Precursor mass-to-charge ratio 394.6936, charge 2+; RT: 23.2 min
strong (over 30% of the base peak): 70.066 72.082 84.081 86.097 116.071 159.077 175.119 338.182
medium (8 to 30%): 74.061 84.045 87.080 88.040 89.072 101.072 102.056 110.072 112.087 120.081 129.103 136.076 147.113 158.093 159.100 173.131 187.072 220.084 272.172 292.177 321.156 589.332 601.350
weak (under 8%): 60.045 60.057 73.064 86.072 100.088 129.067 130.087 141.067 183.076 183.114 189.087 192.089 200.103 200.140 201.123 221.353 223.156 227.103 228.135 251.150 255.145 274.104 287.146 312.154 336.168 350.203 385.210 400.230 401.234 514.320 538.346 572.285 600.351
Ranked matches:
1. QVTSQEP: 80%
Fragment annotation: 116.071 y1, 228.135 b2, 227.103 y2-H2O, 312.154 b3-NH3, 101.072 a1, 200.140 a2, 60.045 imm. S, 70.066 imm. P, 72.082 imm. V, 74.061 imm. T, 84.045 imm. E-H2O, 102.056 imm. E

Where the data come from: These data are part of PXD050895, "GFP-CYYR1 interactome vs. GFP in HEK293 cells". Material from Homo sapiens was analysed. The sample: strain: HEK293; material: cell lysate; extract: GFP-Trap affinity pull-down. Proteins were cut into peptides with trypsin. Data were collected with HCD fragmentation on Q Exactive HF-X.